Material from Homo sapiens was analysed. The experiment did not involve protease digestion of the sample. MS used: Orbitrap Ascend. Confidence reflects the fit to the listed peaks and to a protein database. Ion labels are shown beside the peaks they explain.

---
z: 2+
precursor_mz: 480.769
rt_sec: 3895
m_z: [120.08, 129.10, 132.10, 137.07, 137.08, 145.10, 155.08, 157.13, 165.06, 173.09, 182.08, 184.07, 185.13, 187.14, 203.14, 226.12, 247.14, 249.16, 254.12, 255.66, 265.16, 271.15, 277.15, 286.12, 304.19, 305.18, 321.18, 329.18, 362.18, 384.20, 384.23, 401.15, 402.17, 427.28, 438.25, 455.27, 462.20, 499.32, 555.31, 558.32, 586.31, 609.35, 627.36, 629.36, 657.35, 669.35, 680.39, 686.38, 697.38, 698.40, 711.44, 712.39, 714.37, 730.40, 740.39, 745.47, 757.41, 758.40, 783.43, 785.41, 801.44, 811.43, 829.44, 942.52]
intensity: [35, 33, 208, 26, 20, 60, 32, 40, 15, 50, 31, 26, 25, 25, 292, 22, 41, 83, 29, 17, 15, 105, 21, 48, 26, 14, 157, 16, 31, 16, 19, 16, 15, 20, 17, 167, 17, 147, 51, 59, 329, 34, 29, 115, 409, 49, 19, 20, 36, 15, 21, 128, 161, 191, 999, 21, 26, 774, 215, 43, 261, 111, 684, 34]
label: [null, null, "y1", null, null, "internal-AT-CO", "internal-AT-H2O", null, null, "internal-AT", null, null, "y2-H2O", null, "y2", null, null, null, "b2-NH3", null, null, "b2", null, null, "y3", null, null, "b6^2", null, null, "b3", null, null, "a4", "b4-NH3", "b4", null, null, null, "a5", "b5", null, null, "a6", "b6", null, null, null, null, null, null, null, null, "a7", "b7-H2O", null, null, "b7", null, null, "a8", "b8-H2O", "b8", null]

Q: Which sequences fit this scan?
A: NRLAMATAL
Chance of being right: 0.99
Alternative assignments: -